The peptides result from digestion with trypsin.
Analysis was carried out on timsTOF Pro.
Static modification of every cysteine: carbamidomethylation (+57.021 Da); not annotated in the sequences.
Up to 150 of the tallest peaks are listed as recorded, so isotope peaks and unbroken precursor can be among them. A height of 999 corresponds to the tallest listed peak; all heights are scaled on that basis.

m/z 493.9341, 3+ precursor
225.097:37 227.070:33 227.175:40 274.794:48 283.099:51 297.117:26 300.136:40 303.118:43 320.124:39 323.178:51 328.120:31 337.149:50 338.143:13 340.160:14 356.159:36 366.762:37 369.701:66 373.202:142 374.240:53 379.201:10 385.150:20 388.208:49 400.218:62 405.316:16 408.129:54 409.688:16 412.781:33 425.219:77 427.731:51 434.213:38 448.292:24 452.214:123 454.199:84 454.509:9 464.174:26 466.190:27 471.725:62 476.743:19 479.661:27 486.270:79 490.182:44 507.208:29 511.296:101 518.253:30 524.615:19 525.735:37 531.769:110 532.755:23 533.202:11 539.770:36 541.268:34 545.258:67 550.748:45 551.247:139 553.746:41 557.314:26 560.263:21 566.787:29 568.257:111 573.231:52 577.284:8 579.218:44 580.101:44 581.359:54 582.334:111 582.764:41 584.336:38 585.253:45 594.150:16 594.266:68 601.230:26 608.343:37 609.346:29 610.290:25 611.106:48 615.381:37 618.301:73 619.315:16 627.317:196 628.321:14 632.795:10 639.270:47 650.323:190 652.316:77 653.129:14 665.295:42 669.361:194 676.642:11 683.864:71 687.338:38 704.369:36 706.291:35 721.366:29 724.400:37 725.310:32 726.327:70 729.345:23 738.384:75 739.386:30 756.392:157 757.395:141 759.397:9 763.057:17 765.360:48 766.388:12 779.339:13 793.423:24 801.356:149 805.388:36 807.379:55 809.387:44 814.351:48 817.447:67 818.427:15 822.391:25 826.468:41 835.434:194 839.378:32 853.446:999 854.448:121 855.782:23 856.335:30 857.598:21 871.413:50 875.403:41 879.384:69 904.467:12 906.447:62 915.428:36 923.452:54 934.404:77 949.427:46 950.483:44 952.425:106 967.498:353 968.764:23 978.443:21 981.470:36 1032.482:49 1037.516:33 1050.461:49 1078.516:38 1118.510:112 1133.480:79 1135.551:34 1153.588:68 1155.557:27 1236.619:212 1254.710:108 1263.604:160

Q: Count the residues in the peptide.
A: 15 residues in total.

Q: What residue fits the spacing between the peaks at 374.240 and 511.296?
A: The distance between the peaks is 137.056, which fits the residue mass of histidine (H), 137.059.

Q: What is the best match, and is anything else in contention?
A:
1. LITGQNPSSAHAVGK 99%

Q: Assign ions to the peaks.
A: [(227.175, "b2"), (340.160, "int QNP"), (369.701, "y8-H2O²⁺"), (374.240, "y4"), (400.218, "int ITGQ"), (511.296, "y5"), (539.770, "y11-NH3²⁺"), (545.258, "b11-NH3²⁺"), (582.334, "y6"), (618.301, "y13-H2O²⁺"), (627.317, "y13²⁺"), (669.361, "y7"), (683.864, "y14²⁺"), (724.400, "b7"), (738.384, "y8-H2O"), (739.386, "y8-H2O isotope"), (756.392, "y8"), (757.395, "y8 isotope"), (793.423, "b8-H2O"), (835.434, "y9-H2O"), (853.446, "y9"), (854.448, "y9 isotope"), (950.483, "y10-NH3"), (967.498, "y10"), (1078.516, "y11-NH3"), (1135.551, "y12-NH3"), (1236.619, "y13-NH3")]

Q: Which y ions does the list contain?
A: y4, y5, y6, y7, y8, y9, y10, y13 and y14.

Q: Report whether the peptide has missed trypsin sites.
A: Zero.